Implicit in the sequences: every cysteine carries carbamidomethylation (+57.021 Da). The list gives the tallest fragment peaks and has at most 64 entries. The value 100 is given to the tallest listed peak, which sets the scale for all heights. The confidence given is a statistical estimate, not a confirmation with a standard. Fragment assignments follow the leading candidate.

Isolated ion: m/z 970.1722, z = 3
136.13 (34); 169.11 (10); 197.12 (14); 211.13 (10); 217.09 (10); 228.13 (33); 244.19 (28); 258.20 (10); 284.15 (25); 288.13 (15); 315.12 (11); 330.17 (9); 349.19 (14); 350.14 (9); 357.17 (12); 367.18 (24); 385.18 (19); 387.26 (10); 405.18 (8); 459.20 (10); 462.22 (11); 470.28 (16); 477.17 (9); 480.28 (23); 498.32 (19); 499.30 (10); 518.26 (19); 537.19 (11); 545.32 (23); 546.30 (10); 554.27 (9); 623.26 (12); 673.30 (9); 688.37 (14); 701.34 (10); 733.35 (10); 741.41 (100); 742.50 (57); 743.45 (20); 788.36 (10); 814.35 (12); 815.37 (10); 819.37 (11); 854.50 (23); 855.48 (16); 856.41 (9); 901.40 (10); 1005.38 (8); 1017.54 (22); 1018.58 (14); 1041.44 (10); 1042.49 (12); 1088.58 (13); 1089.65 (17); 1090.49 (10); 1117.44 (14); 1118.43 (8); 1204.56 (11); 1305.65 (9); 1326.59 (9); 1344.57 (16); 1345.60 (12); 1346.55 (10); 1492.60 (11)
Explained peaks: 741.41 [y7+], 742.50 [y7+ isotope], 136.13 [imm. Y], 228.13 [b2+], 244.19 [y2+], 545.32 [y5+], 854.50 [y8+], 1017.54 [y9+], 1344.57 [b12+], 1018.58 [y9+ isotope], 1088.58 [y10+], 1345.60 [b12+ isotope], 357.17 [y3+], 315.12 [b3+], 462.22 [b4+], 1041.44 [b9+], 211.13 [b2-NH3+], 546.30 [y5+ isotope], 1326.59 [b12-H2O+], 673.30 [b12++]
Likeliest peptide: VQSFLESHLSSEFLTDAYIPVSTLPK
Confidence: good
Not ruled out: none
PTMs: none
Error: +1.4 ppm
Backbone bonds with an ion: 12 of 25
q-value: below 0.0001
Protein: AMP-dependent synthetase and ligase (Tery_3820, Q10Y10)
Position in protein: 567-592
Residues the ladder does not order: V1-Q2, L5-L9, S10-E12, F13-D16, P20-V21, S22-T23, P25-K26

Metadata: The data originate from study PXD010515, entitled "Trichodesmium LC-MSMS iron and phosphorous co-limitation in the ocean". This sample is of Trichodesmium erythraeum IMS101 origin. The sample: strain: IMS101. Peptides were produced with trypsin as the protease. The experiment used Orbitrap Fusion as its mass spectrometer. Low-resolution MS/MS; allow 0.5 m/z on fragment masses.